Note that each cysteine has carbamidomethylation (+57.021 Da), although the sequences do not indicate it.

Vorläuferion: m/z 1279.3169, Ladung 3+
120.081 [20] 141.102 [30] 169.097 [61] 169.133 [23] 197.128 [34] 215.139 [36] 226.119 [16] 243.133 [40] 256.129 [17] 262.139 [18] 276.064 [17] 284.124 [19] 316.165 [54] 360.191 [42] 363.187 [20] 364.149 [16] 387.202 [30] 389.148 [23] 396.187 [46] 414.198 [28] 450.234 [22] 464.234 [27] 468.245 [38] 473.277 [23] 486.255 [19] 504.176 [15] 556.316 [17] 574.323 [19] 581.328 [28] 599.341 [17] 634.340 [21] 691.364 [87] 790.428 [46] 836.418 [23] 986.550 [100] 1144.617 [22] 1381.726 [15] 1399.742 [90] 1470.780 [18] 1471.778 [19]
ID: EIVGSLPVYLTFDIDCLDPAFAPGTGTPVVGGLTTDK
Probability: 0.90
Modifications: only the fixed ones
Chemical formula: C174H271N39O56S
Monoisotopic mass: 3834.9278 Da
Error: +0.3 ppm
Share of listed intensity explained: 91%
Bond coverage: 13 of 36
Protein match: Agmatinase (speB, B4F1A3)
Taxon: Proteus mirabilis
Observed mass: 3834.929 Da
Fragment matches: [(986.550, "y10"), (1399.742, "y15"), (691.364, "y7"), (169.097, "internal-PA"), (316.165, "internal-PAF"), (790.428, "y8"), (360.191, "internal-PVY"), (243.133, "b2"), (468.245, "b5-18"), (215.139, "a2"), (197.128, "internal-PV"), (387.202, "y8-17^2"), (141.102, "internal-PA-28"), (581.328, "b6-18"), (414.198, "internal-PGTGT"), (464.234, "y4"), (389.148, "internal-IDC"), (169.133, "internal-PV-28"), (473.277, "internal-LPVY"), (1144.617, "y12"), (634.340, "y6"), (120.081, "imm(F)"), (363.187, "y3"), (486.255, "b5"), (1471.778, "y16 isotope"), (574.323, "internal-PVYLT"), (284.124, "internal-DPA"), (262.139, "y2"), (1470.780, "y16"), (256.129, "internal-PGT"), (599.341, "b6"), (276.064, "internal-DC"), (364.149, "internal-TFD"), (226.119, "internal-APG"), (1381.726, "y15-18"), (504.176, "internal-DIDC")]

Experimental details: The study's record names Candida albicans and Proteus mirabilis HI4320. Sample conditions: strain: HI4320; medium: KBM cell culture medium; treatment: none (unconditioned medium); time: 5 h. The peptides come from proteins digested with trypsin. Spectra from Q Exactive HF.